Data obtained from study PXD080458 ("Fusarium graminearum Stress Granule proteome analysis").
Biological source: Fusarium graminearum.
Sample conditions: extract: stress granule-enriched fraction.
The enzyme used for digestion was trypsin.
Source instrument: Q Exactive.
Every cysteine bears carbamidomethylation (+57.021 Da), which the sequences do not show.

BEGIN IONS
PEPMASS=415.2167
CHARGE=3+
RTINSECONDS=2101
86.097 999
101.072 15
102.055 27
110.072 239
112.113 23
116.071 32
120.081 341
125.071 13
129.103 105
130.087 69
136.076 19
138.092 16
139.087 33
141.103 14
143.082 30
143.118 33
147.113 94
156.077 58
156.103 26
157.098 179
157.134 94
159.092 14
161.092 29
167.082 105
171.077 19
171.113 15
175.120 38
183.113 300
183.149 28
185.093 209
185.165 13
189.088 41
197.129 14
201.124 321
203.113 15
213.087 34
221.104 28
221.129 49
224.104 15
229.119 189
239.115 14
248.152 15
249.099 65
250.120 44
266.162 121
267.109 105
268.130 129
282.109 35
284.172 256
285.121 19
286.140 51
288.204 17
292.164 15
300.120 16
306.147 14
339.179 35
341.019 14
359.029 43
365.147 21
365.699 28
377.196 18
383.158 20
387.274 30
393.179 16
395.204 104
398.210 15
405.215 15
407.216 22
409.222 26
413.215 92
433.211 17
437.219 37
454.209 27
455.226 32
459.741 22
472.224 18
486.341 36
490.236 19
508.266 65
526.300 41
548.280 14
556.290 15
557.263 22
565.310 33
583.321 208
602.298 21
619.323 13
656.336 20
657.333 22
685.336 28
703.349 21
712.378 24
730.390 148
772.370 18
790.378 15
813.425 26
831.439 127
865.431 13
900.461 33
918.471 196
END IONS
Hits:
- LDPSTFGIEHK [99%]
PTMs: none; Theoretical neutral mass: 1242.6245 Da; Precursor error: +3.1 ppm; Cleavages seen: 8 of 10; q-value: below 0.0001; Protein match: Tryptophan synthase beta chain-like PALP domain-containing protein (FUG_LOCUS89292, A0A4U9ET76); Residues: 135-145; Measured neutral mass: 1242.628 Da
Fragment ions:
- 86.097: immonium L/I
- 120.081: immonium F
- 201.124: a(2)
- 284.172: y(2)
- 110.072: immonium H
- 185.093: internal PS
- 583.321: y(5)
- 918.471: y(8)
- 229.119: b(2)
- 157.098: internal PS-CO
- 730.390: y(6)
- 268.130: internal PST-H2O
- 266.162: y(2)-H2O
- 167.082: internal PS-H2O
- 267.109: internal EH
- 129.103: y(1)-H2O
- 395.204: y(3)-H2O
- 147.113: y(1)
- 413.215: y(3)
- 130.087: y(1)-NH3
- 249.099: internal EH-H2O
- 508.266: y(9) 2+
- 286.140: internal PST
- 189.088: internal ST
- 526.300: y(4)
- 437.219: internal GIEH
- 339.179: y(9) 3+
- 282.109: internal DPS-H2O
- 213.087: internal DP
- 143.118: internal GI-CO
- 565.310: y(5)-H2O
- 900.461: y(8)-H2O
- 161.092: internal ST-CO
- 365.699: y(6) 2+
- 102.055: immonium E
- 712.378: y(6)-H2O
- 407.216: y(7)-H2O 2+
- 459.741: y(8) 2+
- 557.263: y(10)-NH3 2+
- 171.077: internal ST-H2O
- 433.211: internal PSTF
- 393.179: internal STFG
- 300.120: internal DPS
- 171.113: internal GI
- 292.164: y(5) 2+
- 306.147: internal TFG
- 239.115: internal EH-CO